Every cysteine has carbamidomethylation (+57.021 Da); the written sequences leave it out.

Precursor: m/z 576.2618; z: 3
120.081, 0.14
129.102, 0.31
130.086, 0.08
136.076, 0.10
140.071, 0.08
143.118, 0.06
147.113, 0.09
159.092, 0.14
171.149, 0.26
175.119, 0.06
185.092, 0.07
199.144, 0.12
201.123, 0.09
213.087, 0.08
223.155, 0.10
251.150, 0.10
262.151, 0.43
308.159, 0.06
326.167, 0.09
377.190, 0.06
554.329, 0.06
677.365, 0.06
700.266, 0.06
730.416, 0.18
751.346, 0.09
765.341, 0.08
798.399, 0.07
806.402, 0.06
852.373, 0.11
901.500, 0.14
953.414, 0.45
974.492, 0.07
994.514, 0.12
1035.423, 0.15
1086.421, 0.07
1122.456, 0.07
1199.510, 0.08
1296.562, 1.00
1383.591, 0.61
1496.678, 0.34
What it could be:
#1 ETLSPIRDDYCDSR (99%)
Modified residues: only the fixed ones
Elemental formula: C70H111N21O28S
Intensity explained: 48%
Bonds covered: 8 of 13
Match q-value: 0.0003
Measured neutral mass: 1725.764 Da
Residues whose order the peaks leave open: E1-T2, R7-D9, Y10-D12
Matched peaks:
- 175.12: y1+
- 262.15: y2+
- 700.27: y5+
- 1086.42: y8+
- 1199.51: y9+
- 1296.56: y10+
- 1383.59: y11+
- 1496.68: y12+
- 213.09: b2-H2O+
- 326.17: b3-H2O+
- 185.09: int(SP)
- 201.12: int(LS)
- 136.08: immonium Y

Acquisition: The sample is from Nematostella vectensis. Enzyme used for proteolysis: trypsin. MS used: Q Exactive. The peak lists were processed by MaxQuant, which moves fragments of known charge to their 1+ m/z.